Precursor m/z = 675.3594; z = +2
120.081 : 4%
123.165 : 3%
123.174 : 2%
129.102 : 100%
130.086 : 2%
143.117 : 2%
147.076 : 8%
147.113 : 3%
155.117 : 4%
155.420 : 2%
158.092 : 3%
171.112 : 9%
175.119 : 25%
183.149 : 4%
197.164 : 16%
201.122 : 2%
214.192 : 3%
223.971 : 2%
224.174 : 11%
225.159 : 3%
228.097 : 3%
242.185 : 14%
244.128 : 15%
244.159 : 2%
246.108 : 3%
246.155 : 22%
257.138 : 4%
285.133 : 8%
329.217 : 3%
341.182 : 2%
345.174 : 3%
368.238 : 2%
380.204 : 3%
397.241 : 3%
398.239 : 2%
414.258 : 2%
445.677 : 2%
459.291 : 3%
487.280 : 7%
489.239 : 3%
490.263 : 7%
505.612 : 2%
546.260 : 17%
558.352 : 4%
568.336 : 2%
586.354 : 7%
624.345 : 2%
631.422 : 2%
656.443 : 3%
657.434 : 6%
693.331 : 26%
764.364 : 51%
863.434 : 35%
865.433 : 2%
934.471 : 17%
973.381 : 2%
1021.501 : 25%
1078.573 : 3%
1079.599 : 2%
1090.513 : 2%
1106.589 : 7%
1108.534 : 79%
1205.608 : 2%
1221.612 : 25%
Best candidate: KLSSAVAFGGGEAR, probability 99%
Molecular formula: C58H96N18O19 | Monoisotopic mass: 1348.7099 Da | Error: -4.2 ppm | Bonds covered: 11 of 13 | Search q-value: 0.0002 | Source protein: Nibrin (Nbn, Q9R207) | Protein's organism: Mus musculus | Stretches of unproven order: G10-E12
Annotated peaks: y1 175.119 | y2 246.155 | y5 489.239 | y6 546.260 | y7 693.331 | y8 764.364 | y9 863.434 | y10 934.471 | y11 1021.501 | y12 1108.534 | y13 1221.612 | b2 242.185 | b3 329.217 | b5 487.280 | b6 586.354 | y1-NH3 158.092 | y12-H2O 1090.513 | b2-H2O 224.174 | b2-NH3 225.159 | b4-H2O 398.239 | a2 214.192 | a5 459.291 | internal AV-CO 143.117 | internal AV 171.112 | internal LS 201.122 | internal SSA-H2O 228.097 | internal SSA 246.108 | internal SSAV 345.174 | imm. F 120.081

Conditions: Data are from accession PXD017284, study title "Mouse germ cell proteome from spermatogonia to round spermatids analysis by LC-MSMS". Sample from Mus musculus. Experimental condition: material: male germ cells; fraction: fraction 4. Proteolytic enzyme: trypsin. The instrument was Q Exactive HF, and the fragmentation method was HCD.